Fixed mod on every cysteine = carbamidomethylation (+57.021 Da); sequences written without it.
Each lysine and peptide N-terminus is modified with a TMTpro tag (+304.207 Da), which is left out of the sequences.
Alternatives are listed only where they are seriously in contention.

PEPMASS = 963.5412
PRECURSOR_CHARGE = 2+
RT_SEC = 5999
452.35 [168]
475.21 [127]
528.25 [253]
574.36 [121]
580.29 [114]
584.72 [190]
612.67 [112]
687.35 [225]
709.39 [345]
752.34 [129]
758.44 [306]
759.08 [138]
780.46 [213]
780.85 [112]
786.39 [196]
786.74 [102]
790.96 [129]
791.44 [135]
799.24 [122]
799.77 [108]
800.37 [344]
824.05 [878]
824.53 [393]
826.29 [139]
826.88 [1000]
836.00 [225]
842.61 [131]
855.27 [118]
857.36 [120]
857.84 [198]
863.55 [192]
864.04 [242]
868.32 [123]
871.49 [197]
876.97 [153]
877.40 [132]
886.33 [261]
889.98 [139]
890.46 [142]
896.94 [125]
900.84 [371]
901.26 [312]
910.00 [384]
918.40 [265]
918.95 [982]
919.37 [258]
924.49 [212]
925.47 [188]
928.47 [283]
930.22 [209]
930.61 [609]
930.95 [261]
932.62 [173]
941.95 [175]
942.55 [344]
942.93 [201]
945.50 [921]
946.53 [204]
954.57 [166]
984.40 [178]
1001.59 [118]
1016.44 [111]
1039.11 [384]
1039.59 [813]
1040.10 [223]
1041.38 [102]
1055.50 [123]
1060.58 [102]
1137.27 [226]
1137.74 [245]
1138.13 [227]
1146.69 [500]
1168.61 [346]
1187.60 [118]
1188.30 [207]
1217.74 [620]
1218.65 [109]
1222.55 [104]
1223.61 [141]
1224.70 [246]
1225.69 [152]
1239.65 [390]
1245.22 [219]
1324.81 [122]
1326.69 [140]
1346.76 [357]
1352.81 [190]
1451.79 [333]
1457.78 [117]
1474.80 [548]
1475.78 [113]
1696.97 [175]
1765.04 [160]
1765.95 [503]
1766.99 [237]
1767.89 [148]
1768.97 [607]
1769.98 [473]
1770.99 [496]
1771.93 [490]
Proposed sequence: FQEAGFALALVGGSVR
Match confidence: 0.99
Modifications: only the fixed ones
Chemical formula: C82[13C]7H141N21[15N]2O24
Precursor mass error: -0.9 ppm
Backbone bonds with an ion: 10 of 15
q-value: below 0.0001
Protein match: tRNA nucleotidyltransferase (KY5_4047c, A0A291QC85)
Protein positions: 37-52
Organism: Streptomyces formicae
Measured neutral mass: 1925.068 Da
Order taken from the database: G5-F6, G12-R16
What each peak is: y5 475.21; y6 574.36; y7 687.35; y8 758.44; y9 871.49; y10 942.55; y12 1146.69; y13 1217.74; y14 1346.76; y15 1474.80; b1 452.35; b2 580.29; b3 709.39; b4 780.46; b6 984.40; b7 1055.50; b8 1168.61; b9 1239.65; b10 1352.81; b11 1451.79; y15-NH3 1457.78; b9-NH3 1222.55; a4 752.34; prec-H2O++ 954.57; y13 isotope 1218.65; y15 isotope 1475.78

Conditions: The analysed material came from Streptomyces formicae. The sample: material: whole-cell biomass; medium: SFM agar; time: 5 days growth. The protein sample was treated with trypsin for digestion. The fragmentation method was CID, and the measurements were made on Orbitrap Eclipse. Fragments were measured at unit resolution, so match them within 0.5 m/z.